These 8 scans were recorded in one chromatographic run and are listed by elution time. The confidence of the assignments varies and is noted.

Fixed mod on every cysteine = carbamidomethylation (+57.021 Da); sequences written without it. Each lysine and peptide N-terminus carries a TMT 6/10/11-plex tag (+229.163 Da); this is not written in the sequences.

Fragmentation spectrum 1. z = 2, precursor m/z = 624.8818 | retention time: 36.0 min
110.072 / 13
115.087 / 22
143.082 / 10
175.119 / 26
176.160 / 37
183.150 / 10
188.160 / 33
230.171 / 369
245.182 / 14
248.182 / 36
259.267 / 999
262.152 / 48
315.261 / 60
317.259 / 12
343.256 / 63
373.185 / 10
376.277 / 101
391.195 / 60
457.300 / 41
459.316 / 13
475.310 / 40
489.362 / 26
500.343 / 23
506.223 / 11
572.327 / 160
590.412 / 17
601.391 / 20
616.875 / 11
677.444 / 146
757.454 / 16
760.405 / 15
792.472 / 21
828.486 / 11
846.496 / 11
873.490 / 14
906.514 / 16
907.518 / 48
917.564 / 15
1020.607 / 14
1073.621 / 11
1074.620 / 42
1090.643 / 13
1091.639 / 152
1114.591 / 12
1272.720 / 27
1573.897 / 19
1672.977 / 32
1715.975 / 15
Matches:
- INN(+0.98)STIK	high, 99%
Peaks accounted for: intact tag (230.17) | b3 (572.33) | y4 (677.44) | y1 (376.28) | b1 (343.26) | a1 (315.26) | b2 (457.30) | y2 (489.36) | y5 (792.47) | y3 (590.41) | y6 (906.51) | b5 (760.41) | b6 (873.49)

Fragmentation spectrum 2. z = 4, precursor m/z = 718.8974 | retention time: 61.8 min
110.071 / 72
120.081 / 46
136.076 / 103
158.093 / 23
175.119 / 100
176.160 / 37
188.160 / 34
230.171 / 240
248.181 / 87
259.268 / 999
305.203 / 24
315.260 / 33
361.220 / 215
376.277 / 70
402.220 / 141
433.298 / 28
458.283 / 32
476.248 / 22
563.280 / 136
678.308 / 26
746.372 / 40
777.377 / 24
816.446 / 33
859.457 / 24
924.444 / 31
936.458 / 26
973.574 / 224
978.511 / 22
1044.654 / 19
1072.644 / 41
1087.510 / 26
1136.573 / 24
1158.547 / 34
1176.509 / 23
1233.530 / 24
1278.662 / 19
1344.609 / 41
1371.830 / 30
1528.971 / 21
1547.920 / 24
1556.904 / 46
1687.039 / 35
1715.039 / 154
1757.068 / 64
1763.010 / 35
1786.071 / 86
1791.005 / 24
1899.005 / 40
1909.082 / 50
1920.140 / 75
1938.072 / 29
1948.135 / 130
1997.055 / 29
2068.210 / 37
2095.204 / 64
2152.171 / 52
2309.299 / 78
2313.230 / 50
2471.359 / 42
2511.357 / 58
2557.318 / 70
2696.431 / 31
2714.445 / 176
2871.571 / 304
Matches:
- GN(+0.98)KVDVVKGEAYFVDSN(+0.98)SVR	high, 98%
Peaks accounted for: intact tag (230.17) | b5 (973.57) | y3 (361.22) | b10 (1715.04) | b2 (402.22) | y5 (563.28) | Y immonium (136.08) | y1 (175.12) | b11 (1786.07) | F immonium (120.08) | y18 (2471.36) | b6 (1072.64) | y12 (1344.61) | a10 (1687.04) | y10 (1158.55) | y8 (924.44) | y9 (1087.51) | y6 (678.31) | y7 (777.38) | y1-NH3 (158.09) | y4 (476.25) | b8 (1528.97) | a6 (1044.65)

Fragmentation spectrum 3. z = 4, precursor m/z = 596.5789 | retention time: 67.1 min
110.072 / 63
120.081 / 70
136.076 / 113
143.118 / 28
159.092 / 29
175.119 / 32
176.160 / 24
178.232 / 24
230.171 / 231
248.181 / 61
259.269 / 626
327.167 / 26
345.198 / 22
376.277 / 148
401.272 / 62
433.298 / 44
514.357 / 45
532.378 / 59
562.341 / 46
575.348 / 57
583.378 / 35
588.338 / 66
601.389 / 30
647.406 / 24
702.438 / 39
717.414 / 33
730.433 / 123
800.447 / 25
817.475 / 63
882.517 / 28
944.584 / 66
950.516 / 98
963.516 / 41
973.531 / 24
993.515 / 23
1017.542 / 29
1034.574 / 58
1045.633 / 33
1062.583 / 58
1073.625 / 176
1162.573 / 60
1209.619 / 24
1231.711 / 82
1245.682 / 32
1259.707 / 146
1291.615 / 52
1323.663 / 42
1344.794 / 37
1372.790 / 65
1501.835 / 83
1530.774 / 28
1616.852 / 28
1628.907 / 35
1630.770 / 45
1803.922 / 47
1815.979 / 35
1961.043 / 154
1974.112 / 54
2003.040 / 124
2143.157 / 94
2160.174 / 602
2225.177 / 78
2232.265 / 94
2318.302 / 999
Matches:
- DKLEEWIEM(+15.99)SN(+0.98)RK isolated at M+1	fairly high, 85%
- another sequence or form	very low, 15%
Peaks accounted for: intact tag (230.17) | b5 (1073.63) | y1 (376.28) | b6 (1259.71) | b8 (1501.84) | a6 (1231.71) | b4 (944.58) | b7 (1372.79) | y5-CH4SO (817.48) | y2 (532.38) | y12-CH4SO (1974.11) | a7 (1344.79) | a5 (1045.63) | y4-NH3 (717.41) | y8-CH4SO (1245.68) | W immonium (159.09) | y11-CH4SO (1616.85) | y3 (647.41) | b1 (345.20)

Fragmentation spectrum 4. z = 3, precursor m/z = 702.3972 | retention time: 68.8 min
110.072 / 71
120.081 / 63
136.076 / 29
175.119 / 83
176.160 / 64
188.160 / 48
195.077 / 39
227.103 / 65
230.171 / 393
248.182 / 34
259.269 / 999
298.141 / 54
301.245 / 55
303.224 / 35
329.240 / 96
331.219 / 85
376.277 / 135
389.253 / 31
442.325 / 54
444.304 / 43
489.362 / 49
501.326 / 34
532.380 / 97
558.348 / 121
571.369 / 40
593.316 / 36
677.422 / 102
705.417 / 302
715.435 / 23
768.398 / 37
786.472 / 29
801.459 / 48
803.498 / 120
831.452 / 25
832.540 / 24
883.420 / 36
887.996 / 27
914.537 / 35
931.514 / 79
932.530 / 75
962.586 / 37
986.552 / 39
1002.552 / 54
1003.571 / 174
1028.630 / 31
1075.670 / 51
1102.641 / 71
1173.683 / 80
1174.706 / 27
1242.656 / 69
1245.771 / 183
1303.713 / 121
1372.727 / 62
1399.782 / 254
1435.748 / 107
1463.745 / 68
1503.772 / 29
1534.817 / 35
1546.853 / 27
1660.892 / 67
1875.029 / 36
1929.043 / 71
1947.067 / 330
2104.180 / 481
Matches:
- TIGGFPEAVAEAAEKR isolated at M+1	high, 99%
Peaks accounted for: precursor (2104.18) | intact tag (230.17) | b5 (705.42) | y11 (1399.78) | y7 (1003.57) | b4 (558.35) | y5 (803.50) | a5 (677.42) | y2 (532.38) | b1 (331.22) | y1 (175.12) | y9 (1173.68) | b7 (931.51) | y8 (1102.64) | y14 (1660.89) | F immonium (120.08) | b12 (1372.73) | b8 (1002.55) | int(PEA) (298.14) | b2 (444.30) | y7-NH3 (986.55) | a1 (303.22) | y6-H2O (914.54) | b3 (501.33) | y5-NH3 (786.47) | y12 (1546.85) | y4-NH3 (715.44)

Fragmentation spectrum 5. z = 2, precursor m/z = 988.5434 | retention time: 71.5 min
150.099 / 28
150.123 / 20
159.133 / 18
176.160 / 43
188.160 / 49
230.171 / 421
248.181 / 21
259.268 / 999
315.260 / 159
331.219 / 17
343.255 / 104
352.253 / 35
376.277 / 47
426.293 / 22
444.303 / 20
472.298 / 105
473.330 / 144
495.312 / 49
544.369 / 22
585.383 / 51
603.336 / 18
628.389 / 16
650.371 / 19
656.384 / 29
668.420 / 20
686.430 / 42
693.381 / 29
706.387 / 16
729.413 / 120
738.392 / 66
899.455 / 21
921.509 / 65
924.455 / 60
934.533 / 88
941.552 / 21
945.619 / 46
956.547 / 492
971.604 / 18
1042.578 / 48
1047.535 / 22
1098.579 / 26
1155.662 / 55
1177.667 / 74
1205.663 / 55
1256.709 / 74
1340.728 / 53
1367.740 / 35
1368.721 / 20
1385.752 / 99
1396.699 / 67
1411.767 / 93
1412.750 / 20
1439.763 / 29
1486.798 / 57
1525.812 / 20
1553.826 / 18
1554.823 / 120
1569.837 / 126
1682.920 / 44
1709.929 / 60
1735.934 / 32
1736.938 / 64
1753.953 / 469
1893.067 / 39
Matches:
- LM(+15.99)TETLALEYAPK with a sodium ion in place of a proton (+21.982 Da) (unlocalised)	fairly high, 90%
Peaks accounted for: precursor-CH4SO^2 (956.55) | intact tag (230.17) | a1 (315.26) | y2 (473.33) | y12-CH4SO (1569.84) | b1 (343.26) | y10 (1385.75) | y9 (1256.71) | y11 (1486.80) | y8 (1155.66) | b9-CH4SO (1205.66) | y7 (1042.58) | y1 (376.28) | y10-H2O (1367.74) | b11-CH4SO (1439.76) | y10^2 (693.38) | b4-CH4SO (656.38) | b2-CH4SO (426.29) | y3 (544.37) | b7-CH4SO (941.55) | y10-NH3 (1368.72)

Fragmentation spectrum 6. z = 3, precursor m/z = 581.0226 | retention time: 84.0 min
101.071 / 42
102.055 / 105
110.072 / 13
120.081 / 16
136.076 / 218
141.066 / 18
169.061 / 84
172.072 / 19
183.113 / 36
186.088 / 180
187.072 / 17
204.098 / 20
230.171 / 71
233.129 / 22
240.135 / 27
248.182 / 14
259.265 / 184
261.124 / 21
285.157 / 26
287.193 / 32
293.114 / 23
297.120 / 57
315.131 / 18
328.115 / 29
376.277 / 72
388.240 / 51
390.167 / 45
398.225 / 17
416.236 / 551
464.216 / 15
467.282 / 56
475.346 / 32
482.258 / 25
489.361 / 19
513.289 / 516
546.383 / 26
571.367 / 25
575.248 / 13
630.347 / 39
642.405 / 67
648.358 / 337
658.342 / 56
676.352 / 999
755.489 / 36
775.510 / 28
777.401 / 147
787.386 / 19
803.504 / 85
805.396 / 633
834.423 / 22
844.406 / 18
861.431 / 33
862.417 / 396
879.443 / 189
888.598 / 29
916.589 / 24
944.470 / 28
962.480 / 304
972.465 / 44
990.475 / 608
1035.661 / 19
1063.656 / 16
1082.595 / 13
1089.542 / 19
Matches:
- VELAIPDDLAVK	medium, 70%
- another sequence or form	very low, 30%
Peaks accounted for: E immonium (102.06) | y1 (376.28) | intact tag (230.17) | b4 (642.41) | b5 (755.49) | y2 (475.35) | y3 (546.38) | b3 (571.37) | b8 (1082.60)

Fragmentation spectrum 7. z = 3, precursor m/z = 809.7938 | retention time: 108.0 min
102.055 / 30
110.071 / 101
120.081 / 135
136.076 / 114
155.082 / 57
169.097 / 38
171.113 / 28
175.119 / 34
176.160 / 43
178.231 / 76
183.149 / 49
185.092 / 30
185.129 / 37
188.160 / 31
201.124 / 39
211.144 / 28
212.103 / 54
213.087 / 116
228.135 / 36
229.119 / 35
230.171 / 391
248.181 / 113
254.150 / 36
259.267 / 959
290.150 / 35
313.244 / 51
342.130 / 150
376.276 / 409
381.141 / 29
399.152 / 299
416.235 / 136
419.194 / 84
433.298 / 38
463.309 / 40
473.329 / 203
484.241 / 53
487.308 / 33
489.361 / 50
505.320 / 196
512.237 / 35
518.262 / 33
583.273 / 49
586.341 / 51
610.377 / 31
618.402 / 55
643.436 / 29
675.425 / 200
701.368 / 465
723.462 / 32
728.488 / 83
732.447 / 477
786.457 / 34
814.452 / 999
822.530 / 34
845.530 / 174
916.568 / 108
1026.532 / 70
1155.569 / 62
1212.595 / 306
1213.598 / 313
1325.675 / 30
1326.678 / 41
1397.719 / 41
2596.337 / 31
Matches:
- AN(+0.98)GIDIPDEGLALALGGLEK isolated at M+2	fairly high, 90%
Peaks accounted for: b6 (814.45) | y5 (732.45) | b5 (701.37) | y1 (376.28) | intact tag (230.17) | b10 13C (1213.60) | b10 (1212.60) | int(PDEG) (399.15) | y4 (675.43) | y2 (505.32) | y6 (845.53) | int(PDE) (342.13) | b2 (416.24) | int(PD) (213.09) | y7 (916.57) | b8 (1026.53) | b9 (1155.57) | y3 (618.40) | b4 (586.34) | int(IP-CO) (183.15) | int(PDEGLA) (583.27) | b11 13C (1326.68) | int(ID-CO) (201.12) | int(LA) (185.13) | int(LGG) (228.14) | int(PDEGL) (512.24) | int(ID) (229.12) | a6 (786.46) | y2-H2O (487.31) | int(PD-CO) (185.09) | E immonium (102.06) | b11 (1325.68) | int(GI) (171.11) | int(IP) (211.14)

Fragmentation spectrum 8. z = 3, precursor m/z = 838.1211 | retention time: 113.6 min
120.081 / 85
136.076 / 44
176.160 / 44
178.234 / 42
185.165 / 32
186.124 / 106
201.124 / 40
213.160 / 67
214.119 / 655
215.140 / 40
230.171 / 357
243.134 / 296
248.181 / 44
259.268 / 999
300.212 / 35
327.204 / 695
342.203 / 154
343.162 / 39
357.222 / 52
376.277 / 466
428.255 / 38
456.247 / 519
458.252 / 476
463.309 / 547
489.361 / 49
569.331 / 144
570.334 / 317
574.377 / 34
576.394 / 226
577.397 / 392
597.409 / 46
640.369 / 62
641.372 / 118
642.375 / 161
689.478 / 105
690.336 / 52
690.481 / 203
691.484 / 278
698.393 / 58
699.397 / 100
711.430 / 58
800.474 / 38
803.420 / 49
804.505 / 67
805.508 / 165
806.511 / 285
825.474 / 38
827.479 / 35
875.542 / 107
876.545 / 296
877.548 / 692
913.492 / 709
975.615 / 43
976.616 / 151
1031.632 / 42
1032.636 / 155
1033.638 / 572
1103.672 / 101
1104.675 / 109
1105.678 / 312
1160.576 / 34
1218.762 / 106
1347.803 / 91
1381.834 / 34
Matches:
- DVMDLLEDVDFSINVISK isolated at M+2	low, 50%
- another sequence or form	low, 50%
Peaks accounted for: y2 (463.31) | y1 (376.28) | y3 13C (577.40) | intact tag (230.17) | y3 (576.39) | F immonium (120.08) | b4 (690.34) | b5 (803.42) | b8 (1160.58)

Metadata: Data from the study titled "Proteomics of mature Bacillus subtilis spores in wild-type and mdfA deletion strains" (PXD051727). Sampled organism(s): Bacillus subtilis PY79. The study asks how metabolic differentiation during sporulation, which depends on the mdfA (yjbA) gene, affects the proteome of mature Bacillus subtilis spores. Wild-type and mdfA deletion spores were labelled with two TMT10plex tags (129C and 130N), combined, and split into eight high-pH reversed-phase fractions. Conditions of this sample: strain: PY79; material: mature spores; extract: high pH reversed-phase peptide fraction; fraction: 4. Digest: trypsin. Mass spectrometer used: Orbitrap Fusion.